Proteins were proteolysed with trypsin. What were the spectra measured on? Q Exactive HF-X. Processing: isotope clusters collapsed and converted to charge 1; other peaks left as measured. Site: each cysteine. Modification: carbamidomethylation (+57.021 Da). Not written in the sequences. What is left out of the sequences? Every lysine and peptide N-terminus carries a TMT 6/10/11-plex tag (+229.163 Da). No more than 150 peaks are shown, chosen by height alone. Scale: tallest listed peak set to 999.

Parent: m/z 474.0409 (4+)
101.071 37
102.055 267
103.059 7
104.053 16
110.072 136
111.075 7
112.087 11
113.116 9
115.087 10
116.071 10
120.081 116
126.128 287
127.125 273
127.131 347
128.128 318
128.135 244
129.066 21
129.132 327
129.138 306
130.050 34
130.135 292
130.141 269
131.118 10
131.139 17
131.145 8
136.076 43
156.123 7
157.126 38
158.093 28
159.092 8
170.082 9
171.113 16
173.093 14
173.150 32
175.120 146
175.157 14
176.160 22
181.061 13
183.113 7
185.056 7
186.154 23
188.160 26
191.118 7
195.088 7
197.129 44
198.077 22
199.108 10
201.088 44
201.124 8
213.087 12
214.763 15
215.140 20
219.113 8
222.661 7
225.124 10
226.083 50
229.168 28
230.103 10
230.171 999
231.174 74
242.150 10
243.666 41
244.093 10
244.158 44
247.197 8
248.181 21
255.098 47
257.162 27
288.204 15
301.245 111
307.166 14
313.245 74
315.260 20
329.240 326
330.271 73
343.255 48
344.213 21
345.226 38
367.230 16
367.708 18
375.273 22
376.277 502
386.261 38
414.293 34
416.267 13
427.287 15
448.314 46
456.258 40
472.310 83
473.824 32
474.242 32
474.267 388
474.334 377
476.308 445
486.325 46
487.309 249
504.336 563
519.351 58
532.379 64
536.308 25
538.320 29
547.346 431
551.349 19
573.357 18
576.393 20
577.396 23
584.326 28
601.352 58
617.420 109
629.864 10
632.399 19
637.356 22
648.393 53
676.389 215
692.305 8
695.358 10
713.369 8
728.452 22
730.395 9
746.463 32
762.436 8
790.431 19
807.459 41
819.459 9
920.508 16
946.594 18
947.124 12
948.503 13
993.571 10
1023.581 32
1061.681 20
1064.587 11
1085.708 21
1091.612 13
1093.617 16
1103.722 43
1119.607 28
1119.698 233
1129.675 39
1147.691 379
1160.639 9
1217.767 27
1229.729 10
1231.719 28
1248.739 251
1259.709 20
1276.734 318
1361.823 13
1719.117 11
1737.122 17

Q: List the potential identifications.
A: VFAENKEIQK
Assignment confidence: 0.99

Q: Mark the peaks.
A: intact tag = 230.171, y2 = 504.336, y1 = 376.277, b2 = 476.308, b3 = 547.346, b6 = 1147.691, tag reporter = 127.131, tag reporter = 129.132, b1 = 329.240, b7 = 1276.734, tag reporter = 128.128, tag reporter = 129.138, tag reporter = 130.135, tag reporter = 126.128, tag reporter = 127.125, tag reporter = 130.141, E immonium = 102.055, a7 = 1248.739, y2-NH3 = 487.309, tag reporter = 128.135, a6 = 1119.698, b4 = 676.389, F immonium = 120.081, a1 = 301.245, y3 = 617.420, int(NK) = 472.310, intact tag iso1 = 231.174, a3 = 519.351, int(ENK) = 601.352, a4 = 648.393, int(EN-H2O) = 226.083, a2 = 448.314, y2-H2O = 486.325, y2-NH3(2+) = 244.158, int(AE) = 201.088, y5 = 1103.722, b6-H2O = 1129.675, Q immonium = 101.071, y4 = 746.463, y6 = 1217.767, y4-H2O = 728.452, y5-H2O = 1085.708, b7-NH3 = 1259.709, b5 = 790.431, tag reporter = 131.139, int(AE-CO) = 173.093, int(EN) = 244.093, b7-H2O(2+) = 629.864, int(IQ) = 242.150, int(ENKE) = 730.395, int(FA) = 219.113, a5 = 762.436, tag reporter = 131.145, E immonium iso1 = 103.059, int(FA-CO) = 191.118

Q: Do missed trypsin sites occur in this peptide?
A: Missed cleavage count: 1; located after K6.

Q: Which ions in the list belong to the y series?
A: y1, y2, y3, y4, y5 and y6.

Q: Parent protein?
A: Anterior gradient protein 2 homolog (AGR2, O95994), residues 90 to 99.